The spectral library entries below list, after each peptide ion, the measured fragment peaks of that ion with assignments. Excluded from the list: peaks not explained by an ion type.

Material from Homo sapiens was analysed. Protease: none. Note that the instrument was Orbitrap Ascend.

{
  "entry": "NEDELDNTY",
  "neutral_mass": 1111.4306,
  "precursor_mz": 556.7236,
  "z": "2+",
  "data": {"136.076": [10000, "immonium Y"], "182.081": [7861, "y1"], "216.098": [3247, "a2"], "226.082": [4451, "b2-H2O"], "244.093": [4143, "b2"], "265.118": [1193, "y2-H2O"], "283.129": [2681, "y2"], "359.119": [983, "b3"], "488.162": [2512, "b4"], "495.173": [1096, "y4-NH3"], "601.247": [1132, "b5"], "716.277": [1685, "b6"], "830.322": [1545, "b7"], "851.345": [1495, "y7-H2O"]}
}
Probability: 99%